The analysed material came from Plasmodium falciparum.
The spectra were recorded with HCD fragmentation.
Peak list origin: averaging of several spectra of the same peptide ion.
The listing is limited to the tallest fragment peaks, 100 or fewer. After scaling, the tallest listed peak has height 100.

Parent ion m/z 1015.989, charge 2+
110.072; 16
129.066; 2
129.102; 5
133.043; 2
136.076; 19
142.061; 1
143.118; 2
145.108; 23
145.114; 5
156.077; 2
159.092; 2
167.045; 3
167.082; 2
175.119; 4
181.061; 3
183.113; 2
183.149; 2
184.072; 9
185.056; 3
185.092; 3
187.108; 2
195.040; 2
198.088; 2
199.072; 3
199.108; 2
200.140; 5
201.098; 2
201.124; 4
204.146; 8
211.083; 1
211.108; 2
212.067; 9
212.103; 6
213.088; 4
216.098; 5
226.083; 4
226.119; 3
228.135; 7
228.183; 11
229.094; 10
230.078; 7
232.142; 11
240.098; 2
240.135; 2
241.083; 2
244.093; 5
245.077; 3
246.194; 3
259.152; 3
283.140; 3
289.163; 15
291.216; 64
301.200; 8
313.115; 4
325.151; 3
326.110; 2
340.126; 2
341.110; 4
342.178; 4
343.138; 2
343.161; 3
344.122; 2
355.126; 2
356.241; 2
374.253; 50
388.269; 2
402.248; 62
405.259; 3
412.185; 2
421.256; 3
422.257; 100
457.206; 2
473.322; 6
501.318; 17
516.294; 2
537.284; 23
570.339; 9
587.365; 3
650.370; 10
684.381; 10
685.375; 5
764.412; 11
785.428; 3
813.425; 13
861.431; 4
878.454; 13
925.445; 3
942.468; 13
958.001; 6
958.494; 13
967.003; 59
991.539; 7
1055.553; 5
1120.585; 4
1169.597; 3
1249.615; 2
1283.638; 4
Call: [iTRAQ4plex]-SGLVS[Phospho]NEELNNLDMK[iTRAQ4plex] - very strong, 99%
Elemental formula: C76[13C]6H140N21[15N]2O32PS
Share of listed intensity explained: 72%
Stretches of unproven order: S5-N6
Labelled peaks: 291.216: y(1), 422.257: y(2), 537.284: y(3), 650.370: y(4), 764.412: y(5), 878.454: y(6), 991.539: y(7), 1120.585: y(8), 1249.615: y(9), 232.142: b(1), 289.163: b(2), 402.248: b(3), 501.318: b(4), 861.431: y(6)-NH3, 570.339: b(5)-H3PO4, 684.381: b(6)-H3PO4, 813.425: b(7)-H3PO4, 942.468: b(8)-H3PO4, 1055.553: b(9)-H3PO4, 1169.597: b(10)-H3PO4, 1283.638: b(11)-H3PO4, 204.146: a(1), 374.253: a(3), 473.322: a(4), 967.003: precursor-H3PO4 2+, 200.140: int LN-CO, 201.098: int NN-CO, 216.098: int NE-CO, 226.083: int NE-H2O, 228.135: int LN, 229.094: int NN, 244.093: int NE, 342.178: int LNN, 343.161: int NLD, 457.206: int NNLD, 145.108: intact tag, 685.375: b(6)-H3PO4 M+1